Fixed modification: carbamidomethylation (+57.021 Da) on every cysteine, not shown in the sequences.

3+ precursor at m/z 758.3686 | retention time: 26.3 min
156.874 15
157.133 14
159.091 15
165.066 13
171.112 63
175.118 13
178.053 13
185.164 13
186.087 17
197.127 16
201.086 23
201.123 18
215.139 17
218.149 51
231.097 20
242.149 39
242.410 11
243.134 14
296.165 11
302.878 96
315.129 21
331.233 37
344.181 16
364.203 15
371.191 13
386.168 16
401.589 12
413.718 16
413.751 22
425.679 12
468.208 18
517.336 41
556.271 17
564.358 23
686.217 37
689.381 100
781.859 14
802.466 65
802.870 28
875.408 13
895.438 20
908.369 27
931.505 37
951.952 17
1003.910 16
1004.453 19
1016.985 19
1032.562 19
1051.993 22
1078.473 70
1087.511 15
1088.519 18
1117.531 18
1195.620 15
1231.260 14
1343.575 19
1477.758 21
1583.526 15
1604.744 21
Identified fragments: y2 +AK at 218.149 | y3 +L at 331.233 | y5 +SV at 517.336 | y7 +GD at 689.381 | y8 +I at 802.466 | y9 +E at 931.505 | y10 +T at 1032.562 | y11 +Y at 1195.620 | y15 at 1604.744 | y15++ at 802.870 | y18++ +NAI at 951.952 | y20++ +AE at 1051.993 | y21++ +A at 1087.511 | b2 +VA at 171.112 | b3 +A at 242.149 | b4 +E at 371.191 | b6 +NA at 556.271 | b11 at 1078.473 | y2-NH3 at 201.123 | b5-NH3 at 468.208 | internal NA at 186.087 | internal AE at 201.086 | internal EI-CO at 215.139 | internal TE at 231.097 | internal EI at 243.134 | internal AEN at 315.129 | internal TEI at 344.181 | internal AAEN at 386.168
Leading candidate: VAAENAIGQSDYTEIGDSVLAK + a sodium ion in place of a proton (+21.982 Da) (site open)
Posterior probability: 0.90
Source protein: Titin (Ttn, A2ASS6) | Measured neutral mass: 2272.084 Da

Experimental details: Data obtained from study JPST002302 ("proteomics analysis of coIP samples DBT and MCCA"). Origin (species): Mus musculus. Experimental condition: treatment: anti-MCCA antibody pull-down. Proteolytic enzyme: trypsin. Fragmentation: HCD; instrument: Q Exactive.